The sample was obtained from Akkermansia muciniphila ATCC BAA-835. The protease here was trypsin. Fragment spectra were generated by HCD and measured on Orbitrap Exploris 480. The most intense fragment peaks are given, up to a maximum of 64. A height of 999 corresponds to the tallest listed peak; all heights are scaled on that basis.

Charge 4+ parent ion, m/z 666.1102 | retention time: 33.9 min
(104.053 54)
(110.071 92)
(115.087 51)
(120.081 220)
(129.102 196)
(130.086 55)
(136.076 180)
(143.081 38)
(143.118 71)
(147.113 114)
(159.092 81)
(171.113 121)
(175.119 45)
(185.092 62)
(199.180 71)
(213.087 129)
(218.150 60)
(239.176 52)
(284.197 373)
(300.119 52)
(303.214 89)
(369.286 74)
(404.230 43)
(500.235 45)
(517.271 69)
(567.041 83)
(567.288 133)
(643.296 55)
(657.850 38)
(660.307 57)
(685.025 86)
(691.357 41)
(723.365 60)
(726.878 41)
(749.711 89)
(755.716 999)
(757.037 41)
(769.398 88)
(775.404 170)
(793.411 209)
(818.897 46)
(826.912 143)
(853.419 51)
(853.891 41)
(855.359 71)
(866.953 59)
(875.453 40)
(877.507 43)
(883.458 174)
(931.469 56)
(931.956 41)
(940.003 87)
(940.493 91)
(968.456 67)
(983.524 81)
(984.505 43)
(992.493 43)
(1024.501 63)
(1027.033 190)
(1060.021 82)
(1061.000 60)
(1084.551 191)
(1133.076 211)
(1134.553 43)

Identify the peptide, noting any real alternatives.
LGILPDSSLIDNKKERFECVWAK (confidence 99%)

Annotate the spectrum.
120.081 -> imm F, 129.102 -> y1-18, 130.086 -> y1-17, 143.118 -> a2, 147.113 -> y1, 159.092 -> imm W, 171.113 -> b2, 185.092 -> PD-28 internal, 213.087 -> PD internal, 218.150 -> y2, 284.197 -> b3, 300.119 -> PDS internal, 404.230 -> y3, 500.235 -> PDSSL internal, 685.025 -> y17^3+, 723.365 -> y18^3+, 755.716 -> y19^3+, 769.398 -> y12^2+, 793.411 -> y20^3+, 826.912 -> y13^2+, 883.458 -> y14^2+, 940.003 -> y15^2+, 983.524 -> y16^2+, 1027.033 -> y17^2+, 1084.551 -> y18^2+, 1133.076 -> y19^2+

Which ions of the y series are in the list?
y1, y2, y3, y12, y13, y14, y15, y16, y17, y18, y19 and y20.

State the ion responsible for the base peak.
m/z 755.716 = y19^3+; the last 19 residues (PDSSLIDNKKERFECVWAK), charge 3+.

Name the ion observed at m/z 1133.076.
The peak at m/z 1133.076 belongs to y19^2+, i.e. the last 19 residues (PDSSLIDNKKERFECVWAK), charge 2+.

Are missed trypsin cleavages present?
No cut occurred after K13, K14 and R16, so the count is 3.